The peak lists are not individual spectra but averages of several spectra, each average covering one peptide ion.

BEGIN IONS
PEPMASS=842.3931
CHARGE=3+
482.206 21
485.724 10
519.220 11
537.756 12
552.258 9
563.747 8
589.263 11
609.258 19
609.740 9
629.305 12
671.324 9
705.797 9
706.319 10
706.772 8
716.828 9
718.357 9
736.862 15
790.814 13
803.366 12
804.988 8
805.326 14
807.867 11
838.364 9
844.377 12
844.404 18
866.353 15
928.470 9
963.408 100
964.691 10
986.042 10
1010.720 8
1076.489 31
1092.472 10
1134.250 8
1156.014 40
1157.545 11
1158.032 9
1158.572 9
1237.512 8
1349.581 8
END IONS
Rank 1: TIPSAEGFLQASSC(+57.02)LPC(+57.02)TATEER
ID confidence: probable
Modified residues: carbamidomethylation on C14 and carbamidomethylation on C17; Monoisotopic mass: 2524.1574 Da; Order not fixed by the main ion series: T1-I2, P3-F8, Q10-A11, S12-C14, T18-R23
Ions assigned:
  706.32 y6
  866.35 y7
  963.41 y8
  482.21 y8^2+
  1076.49 y9
  705.80 y12^2+
  805.33 y14^2+
  1156.01 y21^2+
  803.37 b8
  609.74 y10-H2O^2+

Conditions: The sample analysed here came from Zea mays. Fragmented using CID.